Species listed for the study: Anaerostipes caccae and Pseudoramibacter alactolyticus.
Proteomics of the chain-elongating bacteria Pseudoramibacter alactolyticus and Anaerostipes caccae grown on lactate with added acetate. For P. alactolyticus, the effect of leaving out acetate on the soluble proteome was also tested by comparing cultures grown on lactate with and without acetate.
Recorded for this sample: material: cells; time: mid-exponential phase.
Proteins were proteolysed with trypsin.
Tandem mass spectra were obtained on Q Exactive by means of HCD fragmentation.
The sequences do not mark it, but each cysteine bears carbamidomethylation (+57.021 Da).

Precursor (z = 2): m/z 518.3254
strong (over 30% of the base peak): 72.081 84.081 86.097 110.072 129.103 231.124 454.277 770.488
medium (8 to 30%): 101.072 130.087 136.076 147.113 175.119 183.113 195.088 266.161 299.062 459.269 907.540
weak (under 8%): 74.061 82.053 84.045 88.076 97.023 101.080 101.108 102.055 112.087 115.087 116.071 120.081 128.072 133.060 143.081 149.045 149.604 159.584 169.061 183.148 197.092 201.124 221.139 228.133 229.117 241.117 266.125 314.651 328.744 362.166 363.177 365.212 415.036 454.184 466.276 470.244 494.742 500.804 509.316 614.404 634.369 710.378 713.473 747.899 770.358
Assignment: KHGVQLVVR (confidence 0.99)
Elemental formula: C46H82N16O11
Monoisotopic mass: 1034.6349 Da
Precursor error: +1.3 ppm
Intensity explained: 62%
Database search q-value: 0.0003
Protein: Aspartokinase (ANACAC_03244, B0MH07)
Residues: 220-228
Assignments: 175.119 y1; 614.404 y5; 713.473 y6; 770.488 y7; 907.540 y8; 454.277 y8^2; 266.161 b2; 101.108 a1; 509.316 p-H2O^2; 195.088 HG internal; 228.133 VQ internal; 72.081 Imm-V; 84.045 Imm-Q-NH3; 84.081 Imm-K-NH3; 86.097 Imm-L/I; 101.072 Imm-Q; 110.072 Imm-H; 112.087 Imm-R-NH3